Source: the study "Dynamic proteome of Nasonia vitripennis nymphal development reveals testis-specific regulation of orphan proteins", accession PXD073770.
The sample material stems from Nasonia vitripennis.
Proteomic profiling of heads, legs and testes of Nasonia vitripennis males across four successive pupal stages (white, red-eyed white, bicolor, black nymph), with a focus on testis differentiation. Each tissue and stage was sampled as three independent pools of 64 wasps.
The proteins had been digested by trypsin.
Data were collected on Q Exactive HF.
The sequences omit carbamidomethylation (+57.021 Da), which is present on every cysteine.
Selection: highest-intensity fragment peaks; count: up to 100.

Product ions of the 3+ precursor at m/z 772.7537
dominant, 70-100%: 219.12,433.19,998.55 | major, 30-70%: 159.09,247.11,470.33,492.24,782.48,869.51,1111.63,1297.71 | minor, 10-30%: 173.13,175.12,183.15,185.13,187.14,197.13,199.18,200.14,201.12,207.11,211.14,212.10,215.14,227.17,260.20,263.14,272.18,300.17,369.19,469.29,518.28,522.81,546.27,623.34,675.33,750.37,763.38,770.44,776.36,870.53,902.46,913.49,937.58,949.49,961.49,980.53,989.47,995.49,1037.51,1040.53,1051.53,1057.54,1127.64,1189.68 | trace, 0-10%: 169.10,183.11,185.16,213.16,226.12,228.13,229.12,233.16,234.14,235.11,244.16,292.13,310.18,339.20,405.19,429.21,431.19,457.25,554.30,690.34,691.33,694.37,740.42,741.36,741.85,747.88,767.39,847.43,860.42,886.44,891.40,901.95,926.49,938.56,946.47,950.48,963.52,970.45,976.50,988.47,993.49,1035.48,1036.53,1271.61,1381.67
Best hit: KIDFKDTTPAFDPQLEPLLK, 0.90
Molecular formula: C108H170N24O32; Theoretical neutral mass: 2315.2413 Da; Mass error: -0.9 ppm; Source protein: ribonucleoside-diphosphate reductase (100114323, A0A7M7G7G5); Order not shown by the fragments: K1-D3, F4-T8, P9-D12, P13-E16, L19-K20
Peak identities:
| m/z | ion |
|---|---|
| 187.14 | y3++ |
| 260.20 | y2 |
| 339.20 | b3-H2O |
| 469.29 | y8++ |
| 470.33 | y4 |
| 518.28 | y9-NH3++ |
| 690.34 | b12++ |
| 937.58 | y8 |
| 949.49 | b8 |
| 980.53 | y17++ |